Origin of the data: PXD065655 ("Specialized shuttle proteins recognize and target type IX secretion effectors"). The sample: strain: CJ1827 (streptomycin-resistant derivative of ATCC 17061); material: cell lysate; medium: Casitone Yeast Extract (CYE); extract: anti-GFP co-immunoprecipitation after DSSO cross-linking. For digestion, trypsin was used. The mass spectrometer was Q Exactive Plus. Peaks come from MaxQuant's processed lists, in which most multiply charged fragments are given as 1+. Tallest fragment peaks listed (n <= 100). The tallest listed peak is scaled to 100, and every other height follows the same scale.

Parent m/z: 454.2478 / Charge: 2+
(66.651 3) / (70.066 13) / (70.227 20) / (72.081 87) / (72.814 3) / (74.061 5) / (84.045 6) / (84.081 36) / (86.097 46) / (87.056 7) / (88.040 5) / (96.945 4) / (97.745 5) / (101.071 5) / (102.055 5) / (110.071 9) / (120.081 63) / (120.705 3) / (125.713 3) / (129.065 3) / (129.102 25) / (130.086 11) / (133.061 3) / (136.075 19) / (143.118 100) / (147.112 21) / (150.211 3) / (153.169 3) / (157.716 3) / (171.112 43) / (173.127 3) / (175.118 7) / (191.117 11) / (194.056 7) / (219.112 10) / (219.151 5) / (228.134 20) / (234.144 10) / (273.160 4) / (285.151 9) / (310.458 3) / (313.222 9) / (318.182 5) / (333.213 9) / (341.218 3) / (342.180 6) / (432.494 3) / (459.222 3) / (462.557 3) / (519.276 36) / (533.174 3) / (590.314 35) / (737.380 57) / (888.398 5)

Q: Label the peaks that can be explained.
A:
m/z 147.112: y_1
m/z 234.144: y_2
m/z 333.213: y_3
m/z 519.276: y_5
m/z 590.314: y_6
m/z 737.380: y_7
m/z 171.112: b_2
m/z 318.182: b_3
m/z 129.102: y_1-H2O
m/z 130.086: y_1-NH3
m/z 143.118: a_2
m/z 101.071: internal AG-CO
m/z 129.065: internal AG
m/z 191.117: internal FA-CO
m/z 219.112: internal FA
m/z 72.081: imm V
m/z 84.045: imm E-H2O
m/z 84.081: imm K-NH3
m/z 102.055: imm E
m/z 120.081: imm F

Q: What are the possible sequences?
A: AVFAGEVSK
Certainty: secure

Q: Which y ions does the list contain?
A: y1, y2, y3, y5, y6 and y7.

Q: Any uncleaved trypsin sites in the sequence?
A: No site was missed.